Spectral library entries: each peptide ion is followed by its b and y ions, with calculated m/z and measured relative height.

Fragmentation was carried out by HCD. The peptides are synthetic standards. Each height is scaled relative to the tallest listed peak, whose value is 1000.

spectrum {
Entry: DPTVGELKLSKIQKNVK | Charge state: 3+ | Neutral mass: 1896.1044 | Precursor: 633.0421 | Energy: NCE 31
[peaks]
(147.113 : 193) (y1)
(213.087 : 151) (b2)
(246.181 : 43) (y2)
(314.135 : 283) (b3)
(360.224 : 60) (y3)
(413.203 : 32) (b4)
(429.282 : 13) (y7 2+)
(472.798 : 34) (y8 2+)
(488.319 : 48) (y4)
(529.340 : 48) (y9 2+)
(593.388 : 62) (y10 2+)
(616.378 : 80) (y5)
(649.930 : 134) (y11 2+)
(714.451 : 46) (y12 2+)
(729.462 : 99) (y6)
(742.962 : 1000) (y13 2+)
(792.496 : 364) (y14 2+)
(843.020 : 381) (y15 2+)
(857.557 : 38) (y7)
(944.589 : 102) (y8)
(1057.673 : 70) (y9)
(1185.768 : 25) (y10)
}

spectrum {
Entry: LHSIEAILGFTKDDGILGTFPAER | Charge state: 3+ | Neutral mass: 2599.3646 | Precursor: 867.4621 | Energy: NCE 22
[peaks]
(175.119 : 53) (y1)
(251.150 : 1000) (b2)
(338.182 : 138) (b3)
(445.740 : 50) (y8 2+)
(451.266 : 46) (b4)
(472.251 : 230) (y4)
(619.320 : 161) (y5)
(651.346 : 117) (b6)
(713.390 : 42) (b13 2+)
(720.367 : 165) (y6)
(760.391 : 59) (y14 2+)
(764.430 : 180) (b7)
(770.904 : 109) (b14 2+)
(777.389 : 858) (y7)
(799.415 : 127) (b15 2+)
(833.925 : 99) (y15 2+)
(855.957 : 607) (b16 2+)
(862.436 : 861) (y16 2+)
(877.514 : 222) (b8)
(890.473 : 569) (y8)
(912.499 : 679) (b17 2+)
(918.978 : 156) (y17 2+)
(941.009 : 127) (b18 2+)
(975.520 : 79) (y18 2+)
(991.533 : 118) (b19 2+)
(1011.039 : 131) (y19 2+)
(1060.579 : 116) (y10)
(1065.068 : 76) (b20 2+)
(1075.560 : 155) (y20 2+)
(1081.604 : 79) (b10)
(1132.102 : 113) (y21 2+)
(1175.605 : 995) (y11)
(1175.618 : 995) (y22 2+)
(1290.632 : 66) (y12)
}

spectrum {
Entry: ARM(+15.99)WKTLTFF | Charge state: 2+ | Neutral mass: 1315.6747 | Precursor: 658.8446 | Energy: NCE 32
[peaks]
(166.086 : 757) (y1)
(313.155 : 1000) (y2)
(395.705 : 140) (b6 2+)
(414.202 : 103) (y3)
(452.247 : 94) (b7 2+)
(502.771 : 246) (b8 2+)
(561.260 : 283) (b4)
(576.305 : 283) (b9 2+)
(689.355 : 261) (b5)
(790.403 : 241) (b6)
(903.487 : 356) (b7)
(1004.535 : 189) (b8)
}

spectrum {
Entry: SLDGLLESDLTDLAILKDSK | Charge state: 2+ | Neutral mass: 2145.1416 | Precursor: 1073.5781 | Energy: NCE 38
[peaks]
(147.113 : 107) (y1)
(201.123 : 692) (b2)
(234.145 : 578) (y2)
(316.150 : 379) (b3)
(349.172 : 633) (y3)
(373.172 : 713) (b4)
(477.267 : 757) (y4)
(486.256 : 297) (b5)
(590.351 : 1000) (y5)
(599.340 : 79) (b6)
(703.435 : 494) (y6)
(728.383 : 67) (b7)
(774.472 : 362) (y7)
(887.556 : 333) (y8)
(930.441 : 41) (b9)
(1002.583 : 187) (y9)
(1103.631 : 200) (y10)
(1216.715 : 134) (y11)
(1331.742 : 112) (y12)
(1418.774 : 188) (y13)
(1547.816 : 147) (y14)
(1660.900 : 58) (y15)
}

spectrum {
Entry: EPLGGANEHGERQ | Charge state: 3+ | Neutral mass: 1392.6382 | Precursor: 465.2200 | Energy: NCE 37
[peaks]
(147.076 : 68) (y1)
(227.103 : 12) (b2)
(303.178 : 148) (y2)
(313.654 : 358) (y5 2+)
(378.175 : 51) (y6 2+)
(432.220 : 89) (y3)
(435.197 : 169) (y7 2+)
(453.209 : 10) (b9 2+)
(470.715 : 120) (y8 2+)
(489.242 : 1000) (y4)
(499.226 : 221) (y9 2+)
(527.737 : 480) (y10 2+)
(584.279 : 96) (y11 2+)
(626.300 : 764) (y5)
(755.343 : 250) (y6)
(869.386 : 199) (y7)
(940.423 : 32) (y8)
(997.445 : 30) (y9)
(1054.466 : 84) (y10)
}

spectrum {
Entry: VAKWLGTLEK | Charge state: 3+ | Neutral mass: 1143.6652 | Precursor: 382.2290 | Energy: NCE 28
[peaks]
(147.113 : 439) (y1)
(171.113 : 188) (b2)
(276.155 : 181) (y2)
(389.239 : 224) (y3)
(485.287 : 90) (b4)
(487.787 : 469) (y8 2+)
(490.287 : 204) (y4)
(523.306 : 722) (y9 2+)
(547.309 : 907) (y5)
(660.393 : 469) (y6)
(846.472 : 1000) (y7)
}

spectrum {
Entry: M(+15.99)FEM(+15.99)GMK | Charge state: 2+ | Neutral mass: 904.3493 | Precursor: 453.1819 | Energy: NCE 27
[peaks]
(147.113 : 646) (y1)
(278.153 : 104) (y2)
(295.111 : 206) (b2)
(335.175 : 304) (y3)
(379.664 : 235) (y6 2+)
(424.154 : 106) (b3)
(482.210 : 413) (y4)
(611.253 : 1000) (y5)
(628.211 : 37) (b5)
(758.321 : 512) (y6)
}

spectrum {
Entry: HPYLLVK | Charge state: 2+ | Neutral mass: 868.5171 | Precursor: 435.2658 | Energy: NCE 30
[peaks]
(147.113 : 1000) (y1)
(235.119 : 425) (b2)
(246.181 : 233) (y2)
(359.265 : 145) (y3)
(366.736 : 362) (y6 2+)
(398.182 : 94) (b3)
(472.349 : 103) (y4)
(511.266 : 304) (b4)
(624.350 : 411) (b5)
(635.413 : 89) (y5)
(723.419 : 118) (b6)
(732.465 : 773) (y6)
}

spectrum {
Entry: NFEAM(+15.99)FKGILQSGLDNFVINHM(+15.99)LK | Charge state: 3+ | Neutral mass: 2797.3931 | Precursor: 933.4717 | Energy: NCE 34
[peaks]
(147.113 : 593) (y1)
(262.119 : 1000) (b2)
(391.161 : 743) (b3)
(462.198 : 285) (b4)
(544.291 : 397) (y4)
(658.334 : 512) (y5)
(771.418 : 528) (y6)
(870.487 : 651) (y7)
(941.419 : 248) (b8)
(1017.555 : 168) (y8)
(1054.503 : 370) (b9)
(1131.598 : 234) (y9)
(1246.625 : 295) (y10)
}

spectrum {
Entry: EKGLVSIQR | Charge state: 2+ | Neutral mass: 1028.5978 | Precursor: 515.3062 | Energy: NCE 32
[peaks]
(175.119 : 78) (y1)
(258.145 : 53) (b2)
(301.685 : 3) (y5 2+)
(303.178 : 57) (y2)
(315.166 : 49) (b3)
(416.262 : 68) (y3)
(428.250 : 29) (b4)
(450.785 : 173) (y8 2+)
(503.294 : 589) (y4)
(527.319 : 11) (b5)
(602.362 : 515) (y5)
(614.351 : 2) (b6)
(715.446 : 131) (y6)
(727.435 : 3) (b7)
(772.468 : 1000) (y7)
(855.493 : 3) (b8)
(900.562 : 6) (y8)
}

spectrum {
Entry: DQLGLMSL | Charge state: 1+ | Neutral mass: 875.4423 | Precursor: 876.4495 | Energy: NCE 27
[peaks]
(219.134 : 132) (y2)
(244.093 : 541) (b2)
(350.174 : 167) (y3)
(357.177 : 240) (b3)
(414.198 : 1000) (b4)
(520.280 : 88) (y5)
(527.282 : 660) (b5)
(633.364 : 130) (y6)
(658.323 : 230) (b6)
}